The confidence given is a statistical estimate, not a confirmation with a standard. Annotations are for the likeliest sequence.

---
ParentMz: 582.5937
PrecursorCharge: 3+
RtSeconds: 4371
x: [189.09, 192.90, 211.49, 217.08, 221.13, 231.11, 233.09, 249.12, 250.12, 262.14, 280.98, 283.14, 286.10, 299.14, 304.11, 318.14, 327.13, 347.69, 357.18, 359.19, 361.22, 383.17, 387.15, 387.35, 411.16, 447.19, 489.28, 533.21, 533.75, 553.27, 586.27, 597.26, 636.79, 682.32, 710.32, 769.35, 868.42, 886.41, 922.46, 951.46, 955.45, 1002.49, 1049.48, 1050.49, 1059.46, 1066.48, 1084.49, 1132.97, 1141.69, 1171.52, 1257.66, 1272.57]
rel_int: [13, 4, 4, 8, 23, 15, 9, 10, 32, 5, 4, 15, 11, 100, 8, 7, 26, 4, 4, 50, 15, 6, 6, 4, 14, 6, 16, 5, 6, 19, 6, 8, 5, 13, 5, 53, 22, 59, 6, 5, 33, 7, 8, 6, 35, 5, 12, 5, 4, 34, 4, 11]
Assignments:
internal TS	189.09
internal SE	217.08
internal FT-CO	221.13
internal FT-H2O	231.11
internal FT	249.12
y2	262.14
internal SES-H2O	286.10
a2	299.14
internal SES	304.11
b2	327.13
y3	359.19
internal SEGH	411.16
y10-H2O++	533.75
y5	553.27
y11++	586.27
y12++	636.79
y6	682.32
y13++	710.32
y7	769.35
y8	868.42
y9	955.45
y10-H2O	1066.48
y10	1084.49
y11	1171.52
y12	1272.57
First choice: YYFTSESVSEGHPDK
Chance of being right: 99%
Modifications: none; Chemical formula: C78H108N18O28; Theoretical neutral mass: 1744.7580 Da; Backbone bonds with an ion: 11 of 14; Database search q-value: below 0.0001; Order not fixed by the main ion series: G11-H12, D14-K15

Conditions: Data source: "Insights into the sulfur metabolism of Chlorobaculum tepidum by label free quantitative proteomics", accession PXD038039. The analysed material came from Chlorobaculum tepidum TLS. The sample: material: whole cell lysate; time: 40 hours post incubation. The digestion used trypsin. Method used for fragmentation: HCD.